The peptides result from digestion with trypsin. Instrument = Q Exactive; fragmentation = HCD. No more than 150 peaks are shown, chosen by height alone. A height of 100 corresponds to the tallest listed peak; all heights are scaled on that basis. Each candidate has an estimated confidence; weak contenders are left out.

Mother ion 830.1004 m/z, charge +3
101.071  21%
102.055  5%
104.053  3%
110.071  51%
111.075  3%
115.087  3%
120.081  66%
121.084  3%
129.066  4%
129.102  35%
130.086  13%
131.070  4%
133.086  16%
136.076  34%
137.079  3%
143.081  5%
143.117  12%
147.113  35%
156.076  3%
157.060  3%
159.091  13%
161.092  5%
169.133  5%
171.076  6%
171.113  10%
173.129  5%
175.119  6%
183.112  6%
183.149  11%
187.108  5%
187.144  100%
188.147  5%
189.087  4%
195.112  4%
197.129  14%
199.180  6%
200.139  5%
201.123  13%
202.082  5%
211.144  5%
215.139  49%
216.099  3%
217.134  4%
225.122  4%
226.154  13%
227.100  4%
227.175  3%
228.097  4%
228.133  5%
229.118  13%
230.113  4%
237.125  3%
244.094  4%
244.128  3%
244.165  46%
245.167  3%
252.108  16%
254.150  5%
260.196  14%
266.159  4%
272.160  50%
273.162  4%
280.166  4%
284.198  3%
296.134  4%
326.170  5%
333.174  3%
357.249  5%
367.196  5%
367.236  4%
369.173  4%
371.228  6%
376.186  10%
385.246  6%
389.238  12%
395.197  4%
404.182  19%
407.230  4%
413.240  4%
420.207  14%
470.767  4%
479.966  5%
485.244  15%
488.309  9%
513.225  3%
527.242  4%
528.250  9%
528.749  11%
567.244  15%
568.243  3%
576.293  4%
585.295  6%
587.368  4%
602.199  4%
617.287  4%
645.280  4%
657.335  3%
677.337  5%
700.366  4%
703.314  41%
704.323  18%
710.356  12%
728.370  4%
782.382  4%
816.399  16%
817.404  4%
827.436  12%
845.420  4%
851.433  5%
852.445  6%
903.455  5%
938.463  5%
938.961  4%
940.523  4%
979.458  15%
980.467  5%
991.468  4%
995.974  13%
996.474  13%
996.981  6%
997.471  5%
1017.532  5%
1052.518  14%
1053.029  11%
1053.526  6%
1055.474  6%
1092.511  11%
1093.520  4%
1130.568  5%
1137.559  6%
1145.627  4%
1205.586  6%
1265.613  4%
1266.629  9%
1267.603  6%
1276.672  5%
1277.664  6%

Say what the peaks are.
147.113: y1 +K, 260.196: y2 +I, 389.238: y3 +E, 488.309: y4 +V, 587.368: y5 +V, 1017.532: y9, 1145.627: y10 +K, 1276.672: y11 +M, 845.420: y15(2+), 938.463: y17(2+) +AD, 995.974: y18(2+) +D, 1052.518: y19(2+) +L, 1137.559: y21(2+) +GL, 215.139: b2 +TL, 272.160: b3 +G, 385.246: b4 +L, 129.102: y1-H2O, 130.086: y1-NH3, 371.228: y3-H2O, 197.129: b2-H2O, 254.150: b3-H2O, 367.236: b4-H2O, 187.144: a2, 244.165: a3, 357.249: a4, 284.198: int LGL, 413.240: int LLDA, 102.055: immonium E, 104.053: immonium M, 188.147: a2 isotope, 245.167: a3 isotope, 273.162: b3 isotope, 938.961: y17(2+) isotope, 996.474: y18(2+) isotope, 996.981: y18(2+) 2nd isotope

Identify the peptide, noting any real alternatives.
{"TLGLLDADGNEIMKDISDVVEIK": "confident"}

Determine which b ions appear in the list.
b2, b3 and b4.

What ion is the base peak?
That's a2 at m/z 187.144, in other words the first 2 residues (TL), charge 1+, minus CO.

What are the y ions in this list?
y1, y2, y3, y4, y5, y9, y10, y11, y15, y17, y18, y19 and y21.